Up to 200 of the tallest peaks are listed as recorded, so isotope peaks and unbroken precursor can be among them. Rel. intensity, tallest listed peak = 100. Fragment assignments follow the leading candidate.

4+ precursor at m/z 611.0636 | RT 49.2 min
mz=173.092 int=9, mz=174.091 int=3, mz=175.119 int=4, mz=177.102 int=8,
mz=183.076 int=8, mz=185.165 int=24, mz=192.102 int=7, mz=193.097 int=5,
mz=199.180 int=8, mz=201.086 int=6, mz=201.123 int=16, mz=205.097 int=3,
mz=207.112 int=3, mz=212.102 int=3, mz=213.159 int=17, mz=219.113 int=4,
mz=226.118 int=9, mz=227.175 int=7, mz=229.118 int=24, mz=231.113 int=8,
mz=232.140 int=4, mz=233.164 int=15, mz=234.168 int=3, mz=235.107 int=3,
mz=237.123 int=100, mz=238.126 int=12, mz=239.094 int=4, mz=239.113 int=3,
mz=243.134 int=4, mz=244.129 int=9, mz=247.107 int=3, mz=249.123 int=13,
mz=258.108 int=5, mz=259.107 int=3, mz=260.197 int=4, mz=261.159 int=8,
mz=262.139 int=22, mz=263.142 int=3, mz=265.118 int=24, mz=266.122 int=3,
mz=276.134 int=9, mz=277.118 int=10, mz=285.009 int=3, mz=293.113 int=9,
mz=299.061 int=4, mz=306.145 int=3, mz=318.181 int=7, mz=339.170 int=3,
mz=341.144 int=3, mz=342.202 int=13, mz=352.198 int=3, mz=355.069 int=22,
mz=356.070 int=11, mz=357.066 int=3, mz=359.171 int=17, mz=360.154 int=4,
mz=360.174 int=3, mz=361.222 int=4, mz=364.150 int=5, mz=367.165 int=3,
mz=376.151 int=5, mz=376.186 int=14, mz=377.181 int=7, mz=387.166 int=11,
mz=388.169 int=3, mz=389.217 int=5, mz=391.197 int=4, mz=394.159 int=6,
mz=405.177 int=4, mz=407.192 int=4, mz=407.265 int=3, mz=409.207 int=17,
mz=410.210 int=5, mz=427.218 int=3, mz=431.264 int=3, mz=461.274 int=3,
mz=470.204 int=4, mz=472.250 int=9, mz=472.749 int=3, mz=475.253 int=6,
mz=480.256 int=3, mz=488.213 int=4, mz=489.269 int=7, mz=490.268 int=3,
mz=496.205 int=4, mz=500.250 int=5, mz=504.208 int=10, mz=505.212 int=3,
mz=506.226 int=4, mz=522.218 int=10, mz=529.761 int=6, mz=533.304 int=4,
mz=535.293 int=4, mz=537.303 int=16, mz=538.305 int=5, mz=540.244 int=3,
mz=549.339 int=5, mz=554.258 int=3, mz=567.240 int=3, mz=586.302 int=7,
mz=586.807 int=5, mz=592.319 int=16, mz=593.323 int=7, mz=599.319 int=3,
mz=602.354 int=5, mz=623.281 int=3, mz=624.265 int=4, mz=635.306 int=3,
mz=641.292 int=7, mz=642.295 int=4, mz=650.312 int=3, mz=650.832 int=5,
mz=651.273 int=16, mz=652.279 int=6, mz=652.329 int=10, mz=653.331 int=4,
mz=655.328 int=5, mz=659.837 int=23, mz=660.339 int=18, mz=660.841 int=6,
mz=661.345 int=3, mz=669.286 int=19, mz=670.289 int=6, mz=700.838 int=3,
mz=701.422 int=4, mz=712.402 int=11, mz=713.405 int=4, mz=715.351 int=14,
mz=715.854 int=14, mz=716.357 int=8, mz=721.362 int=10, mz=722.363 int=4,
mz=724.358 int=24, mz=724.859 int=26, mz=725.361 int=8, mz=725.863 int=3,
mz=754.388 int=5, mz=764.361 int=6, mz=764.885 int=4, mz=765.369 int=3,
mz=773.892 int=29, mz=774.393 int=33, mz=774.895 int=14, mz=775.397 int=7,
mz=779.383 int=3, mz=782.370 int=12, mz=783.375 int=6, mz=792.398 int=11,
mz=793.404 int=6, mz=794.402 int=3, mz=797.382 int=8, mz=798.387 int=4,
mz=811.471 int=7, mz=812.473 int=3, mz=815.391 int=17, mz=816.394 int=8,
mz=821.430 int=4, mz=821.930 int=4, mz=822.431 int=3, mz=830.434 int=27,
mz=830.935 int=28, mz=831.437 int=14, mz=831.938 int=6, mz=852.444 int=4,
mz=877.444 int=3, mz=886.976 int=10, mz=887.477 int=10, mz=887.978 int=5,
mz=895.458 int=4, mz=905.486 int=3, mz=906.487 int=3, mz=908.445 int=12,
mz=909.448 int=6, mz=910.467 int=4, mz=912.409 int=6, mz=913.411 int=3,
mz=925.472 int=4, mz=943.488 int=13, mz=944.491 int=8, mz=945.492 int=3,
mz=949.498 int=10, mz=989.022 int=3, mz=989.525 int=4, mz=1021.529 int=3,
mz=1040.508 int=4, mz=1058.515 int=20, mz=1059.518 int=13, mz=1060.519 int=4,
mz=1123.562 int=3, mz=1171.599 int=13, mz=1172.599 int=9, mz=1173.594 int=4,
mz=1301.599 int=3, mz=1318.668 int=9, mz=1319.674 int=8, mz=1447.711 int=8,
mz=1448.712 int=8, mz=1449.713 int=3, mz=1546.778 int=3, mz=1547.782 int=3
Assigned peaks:
173.092  int EA-CO
177.102  int GF-CO
183.076  int EA-H2O
185.165  int LV-CO
199.180  int IL-CO
201.086  int EA
201.123  int VE-CO
205.097  int GF
213.159  int LV
227.175  int IL
229.118  int VE
237.123  a2
238.126  a2 isotope
244.129  y2-H2O
247.107  b2-H2O
249.123  int EF-CO
258.108  int EAG
259.107  int EF-H2O
262.139  y2
263.142  y2 isotope
265.118  b2
266.122  b2 isotope
276.134  int AGF
277.118  int EF
293.113  int YE
318.181  int GFI
342.202  int LVE
364.150  int YEA
376.151  b3-H2O
376.186  int VEF
389.217  int AGFI
391.197  y3-H2O
394.159  b3
405.177  int EAGF
407.192  int DKY
409.207  y3
410.210  y3 isotope
431.264  int GFIL
472.250  y7 2+
472.749  y7 2+ isotope
504.208  b5-H2O
505.212  b5-H2O isotope
506.226  int DKFD
522.218  b5
529.761  y8 2+
537.303  y4
538.305  y4 isotope
554.258  int YDKF
586.302  y9 2+
586.807  y9 2+ isotope
635.306  y5-NH3
641.292  a6
642.295  a6 isotope
650.832  y10-H2O 2+
651.273  b6-H2O
652.279  b6-H2O isotope
652.329  y5
653.331  y5 isotope
659.837  y10 2+
660.339  y10 2+ isotope
660.841  y10 2+ 2nd isotope
661.345  y10 2+ 3rd isotope
669.286  b6
670.289  b6 isotope
715.351  y11-H2O 2+
715.854  y11-H2O 2+ isotope
716.357  y11-H2O 2+ 2nd isotope
724.358  y11 2+
724.859  y11 2+ isotope
725.361  y11 2+ 2nd isotope
725.863  y11 2+ 3rd isotope
764.361  b7-H2O
764.885  y12-H2O 2+
765.369  b7-H2O isotope
773.892  y12 2+
774.393  y12 2+ isotope
774.895  y12 2+ 2nd isotope
775.397  y12 2+ 3rd isotope
782.370  b7
783.375  b7 isotope
797.382  y6-H2O
798.387  y6-H2O isotope
815.391  y6
816.394  y6 isotope
821.430  y13-H2O 2+
821.930  y13-H2O 2+ isotope
822.431  y13-H2O 2+ 2nd isotope
830.434  y13 2+
830.935  y13 2+ isotope
831.437  y13 2+ 2nd isotope
831.938  y13 2+ 3rd isotope
877.444  b8-H2O
886.976  y14 2+
887.477  y14 2+ isotope
887.978  y14 2+ 2nd isotope
895.458  b8
925.472  y7-H2O
943.488  y7
944.491  y7 isotope
945.492  y7 2nd isotope
989.022  y16 2+
989.525  y16 2+ isotope
1040.508  y8-H2O
1058.515  y8
1059.518  y8 isotope
1060.519  y8 2nd isotope
1123.562  b10
1171.599  y9
1172.599  y9 isotope
1173.594  y9 2nd isotope
1318.668  y10
1319.674  y10 isotope
1447.711  y11
1448.712  y11 isotope
1449.713  y11 2nd isotope
1546.778  y12
1547.782  y12 isotope
Proposed sequence: TYEAGFILVEFLDKYDKFDK
Estimated confidence: 99%
Not ruled out: nothing close
Molecular formula: C117H169N23O34
Calculated mass: 2440.2202 Da
Error: +2.1 ppm
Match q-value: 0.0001
From protein: ABC-type uncharacterized transport system (Cthe_2708, A3DIX8)
Residues: 80-99
Residues the ladder does not order: T1-Y2, D19-K20
Likely interfering peptide: IFVEIVIAPSFTEGALK (3+, m/z 612.02): y2 260.197, b2 261.159, b4 489.269, b5 602.354, b6 701.422, y8 852.444, y9 949.498

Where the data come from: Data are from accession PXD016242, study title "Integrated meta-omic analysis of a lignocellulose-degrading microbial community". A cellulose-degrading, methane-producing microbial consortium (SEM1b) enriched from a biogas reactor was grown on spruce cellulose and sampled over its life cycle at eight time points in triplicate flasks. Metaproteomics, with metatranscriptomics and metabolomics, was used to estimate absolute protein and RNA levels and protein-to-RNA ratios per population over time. Conditions of this sample: organism: SEM1b microbial consortium (Ruminiclostridium thermocellum, Coprothermobacter proteolyticus, Methanothermobacter thermautotrophicus and others); material: cells from culture; medium: spruce cellulose medium; time: 18 h. The peptides come from proteins digested with trypsin. The peptide ions were fragmented by HCD; the mass spectrometer was Q Exactive.